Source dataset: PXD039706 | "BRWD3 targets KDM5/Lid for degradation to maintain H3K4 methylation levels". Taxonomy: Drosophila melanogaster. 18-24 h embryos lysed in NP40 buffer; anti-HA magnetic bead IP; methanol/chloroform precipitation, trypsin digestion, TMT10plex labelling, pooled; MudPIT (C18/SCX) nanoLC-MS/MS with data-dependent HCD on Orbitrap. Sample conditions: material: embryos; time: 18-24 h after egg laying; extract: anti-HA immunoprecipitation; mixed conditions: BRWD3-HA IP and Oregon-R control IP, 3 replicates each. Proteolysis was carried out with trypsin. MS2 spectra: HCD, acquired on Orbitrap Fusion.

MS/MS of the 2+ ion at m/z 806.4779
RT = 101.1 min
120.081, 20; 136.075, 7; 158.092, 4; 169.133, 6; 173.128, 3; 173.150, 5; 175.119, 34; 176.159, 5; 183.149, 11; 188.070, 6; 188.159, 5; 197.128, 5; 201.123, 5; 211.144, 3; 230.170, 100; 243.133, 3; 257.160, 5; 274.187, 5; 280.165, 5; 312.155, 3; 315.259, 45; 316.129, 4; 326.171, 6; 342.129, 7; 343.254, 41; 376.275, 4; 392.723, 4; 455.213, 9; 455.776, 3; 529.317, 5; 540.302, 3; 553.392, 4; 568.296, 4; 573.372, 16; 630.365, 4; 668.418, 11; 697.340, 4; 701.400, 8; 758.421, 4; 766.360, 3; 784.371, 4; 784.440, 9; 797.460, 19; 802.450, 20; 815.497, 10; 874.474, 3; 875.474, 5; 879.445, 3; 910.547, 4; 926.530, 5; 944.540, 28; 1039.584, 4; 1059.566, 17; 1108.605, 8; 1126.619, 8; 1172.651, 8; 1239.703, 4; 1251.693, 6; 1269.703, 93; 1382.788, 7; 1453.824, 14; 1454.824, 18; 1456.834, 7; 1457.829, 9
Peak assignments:
m/z 158.092: y1-NH3
m/z 173.128: internal-SL-CO
m/z 175.119: y1
m/z 183.149: internal-PI-CO
m/z 201.123: internal-SL
m/z 211.144: internal-PI
m/z 230.170: intact tag
m/z 243.133: internal-EL
m/z 257.160: y2-NH3
m/z 274.187: y2
m/z 315.259: a1
m/z 326.171: internal-PID
m/z 343.254: b1
m/z 455.213: internal-PIDE
m/z 553.392: b3
m/z 568.296: internal-PIDEL
m/z 573.372: y5
m/z 668.418: b4
m/z 697.340: internal-PIDELE
m/z 797.460: b5
m/z 815.497: y7
m/z 910.547: b6
m/z 926.530: y8-H2O
m/z 944.540: y8
m/z 1039.584: b7
m/z 1059.566: y9
m/z 1108.605: b8-H2O
m/z 1126.619: b8
m/z 1172.651: y10
m/z 1239.703: b9
m/z 1251.693: y11-H2O
m/z 1269.703: y11
Peptide call: (+229.16)-LPIDELESLVVR
Assignment confidence: secure
PTMs: a TMT 6/10/11-plex tag on the N-terminus; Chemical formula: C70[13C]4H127N16[15N]O22; Share of listed intensity explained: 71%; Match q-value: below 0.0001; Protein: RE02581p (Nrd1, Q5U158); Protein positions: 310-321; Species: Drosophila melanogaster